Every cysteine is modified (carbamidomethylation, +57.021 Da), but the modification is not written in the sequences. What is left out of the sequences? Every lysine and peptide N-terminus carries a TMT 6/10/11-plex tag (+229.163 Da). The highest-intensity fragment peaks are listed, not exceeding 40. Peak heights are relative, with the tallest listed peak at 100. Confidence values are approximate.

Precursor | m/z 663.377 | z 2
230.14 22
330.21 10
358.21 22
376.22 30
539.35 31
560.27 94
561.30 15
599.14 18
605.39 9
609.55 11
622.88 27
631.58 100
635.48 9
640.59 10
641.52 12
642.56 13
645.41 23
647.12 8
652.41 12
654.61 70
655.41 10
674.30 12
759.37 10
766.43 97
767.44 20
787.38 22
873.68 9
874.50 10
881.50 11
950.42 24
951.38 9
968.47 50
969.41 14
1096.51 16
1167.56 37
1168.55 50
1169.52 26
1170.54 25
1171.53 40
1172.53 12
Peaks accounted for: 376.22 (y1+ +K); 539.35 (y2+ +Y); 652.41 (y3+ +L); 766.43 (y4+ +N); 881.50 (y5+ +D); 968.47 (y6+ +S); 358.21 (b1+ +Q); 560.27 (b3+ +SD); 674.30 (b4+ +N); 787.38 (b5+ +L); 950.42 (b6+ +Y); 330.21 (a1+); 759.37 (a5+); 654.61 (precursor-H2O++); 561.30 (b3+ M+1); 767.44 (y4+ M+1); 951.38 (b6+ M+1); 969.41 (y6+ M+1)
Match: QSDNLYK (0.99)
Chemical formula: C53[13C]8H98N12[15N]2O18; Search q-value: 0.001; From protein: Nebulin (Neb, A0A571BF58); Protein's organism: Mus musculus

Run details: Sample species: Mus musculus. Digestion of the proteins employed trypsin. Data were collected with CID fragmentation on Orbitrap Fusion Lumos. Fragments were measured at unit resolution, so match them within 0.5 m/z.